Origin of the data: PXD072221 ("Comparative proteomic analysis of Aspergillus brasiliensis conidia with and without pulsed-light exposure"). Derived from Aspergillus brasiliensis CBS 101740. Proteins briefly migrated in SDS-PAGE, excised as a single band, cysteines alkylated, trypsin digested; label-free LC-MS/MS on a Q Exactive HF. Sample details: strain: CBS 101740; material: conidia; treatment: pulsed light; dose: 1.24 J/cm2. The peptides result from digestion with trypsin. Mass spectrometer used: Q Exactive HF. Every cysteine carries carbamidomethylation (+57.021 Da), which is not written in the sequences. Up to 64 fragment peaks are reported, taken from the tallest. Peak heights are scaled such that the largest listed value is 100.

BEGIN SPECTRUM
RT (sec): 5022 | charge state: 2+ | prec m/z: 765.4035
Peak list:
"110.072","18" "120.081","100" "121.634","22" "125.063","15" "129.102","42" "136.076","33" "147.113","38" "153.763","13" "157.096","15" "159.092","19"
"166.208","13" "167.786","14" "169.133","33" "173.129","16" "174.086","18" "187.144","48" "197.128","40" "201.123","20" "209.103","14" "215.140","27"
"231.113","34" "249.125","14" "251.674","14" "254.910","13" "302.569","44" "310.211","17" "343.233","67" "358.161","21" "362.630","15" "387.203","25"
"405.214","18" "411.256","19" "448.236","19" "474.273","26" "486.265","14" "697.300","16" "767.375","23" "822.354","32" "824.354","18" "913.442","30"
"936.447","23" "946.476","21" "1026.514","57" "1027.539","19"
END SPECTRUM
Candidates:
- GVFTVLFYEMPVK (confidence 90%)
Mods: none
Monoisotopic mass: 1528.8000 Da
Error: -4.9 ppm
Matched intensity: 54%
Bonds covered: 7 of 12
From protein: Phosphoenolpyruvate carboxykinase (ATP) (ASPBRDRAFT_166695, A0A1L9V113)
Neutral mass: 1528.792 Da
Explained peaks: 147.113: y(1) | 343.233: y(3) | 474.273: y(4) | 913.442: y(7) | 1026.514: y(8) | 157.096: b(2) | 405.214: b(4) | 387.203: b(4)-H2O | 486.265: b(5)-H2O | 129.102: a(2) | 169.133: internal-PV-CO | 173.129: internal-TV-CO | 197.128: internal-PV | 201.123: internal-TV | 231.113: internal-FT-H2O | 249.125: internal-FT | 120.081: immonium F | 136.076: immonium Y